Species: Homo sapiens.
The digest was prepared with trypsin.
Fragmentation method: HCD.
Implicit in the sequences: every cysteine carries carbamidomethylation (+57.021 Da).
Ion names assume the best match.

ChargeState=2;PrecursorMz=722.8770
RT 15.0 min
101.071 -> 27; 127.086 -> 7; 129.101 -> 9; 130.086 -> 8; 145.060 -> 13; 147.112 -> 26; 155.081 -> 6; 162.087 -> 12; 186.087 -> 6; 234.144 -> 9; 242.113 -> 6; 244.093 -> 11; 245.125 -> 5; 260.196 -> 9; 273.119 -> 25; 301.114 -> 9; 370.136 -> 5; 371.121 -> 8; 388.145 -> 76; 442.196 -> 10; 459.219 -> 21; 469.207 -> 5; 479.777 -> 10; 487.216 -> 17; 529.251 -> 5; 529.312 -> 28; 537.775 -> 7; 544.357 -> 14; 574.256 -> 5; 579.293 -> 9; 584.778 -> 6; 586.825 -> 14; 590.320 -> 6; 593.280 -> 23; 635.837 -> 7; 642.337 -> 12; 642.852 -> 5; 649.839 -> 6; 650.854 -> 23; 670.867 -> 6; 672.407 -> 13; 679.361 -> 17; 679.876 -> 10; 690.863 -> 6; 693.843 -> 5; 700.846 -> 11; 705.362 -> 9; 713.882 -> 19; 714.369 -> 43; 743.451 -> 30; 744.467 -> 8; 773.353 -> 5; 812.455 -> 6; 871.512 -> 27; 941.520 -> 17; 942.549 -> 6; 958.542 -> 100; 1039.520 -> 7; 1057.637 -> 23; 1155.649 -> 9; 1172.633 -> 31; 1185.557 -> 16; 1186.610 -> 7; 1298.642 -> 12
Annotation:
101.071  Q immonium
129.101  y1-H2O
130.086  y1-NH3
145.060  b2
147.112  y1
186.087  internal GQ
244.093  internal QD
245.125  a3
260.196  y2
273.119  b3
301.114  internal GQD
370.136  b4-H2O
371.121  b4-NH3
388.145  b4
459.219  a5
469.207  b5-H2O
479.777  y8^2+
487.216  b5
529.251  b10^2+
529.312  y9^2+
544.357  y4
574.256  b6
584.778  b11-NH3^2+
586.825  y10^2+
593.280  b11^2+
642.337  y11-NH3^2+
649.839  b12^2+
650.854  y11^2+
672.407  y5
679.361  y12^2+
713.882  parent-H2O^2+
714.369  parent-NH3^2+
743.451  y6
773.353  b8
871.512  y7
941.520  y8-NH3
958.542  y8
1172.633  y10
1185.557  b11
1298.642  b12
Ranking:
  SGQDVSQAQRQIK	99%
Calculated mass: 1443.7430 Da
Error: -2.5 ppm
Bonds covered: 12 of 12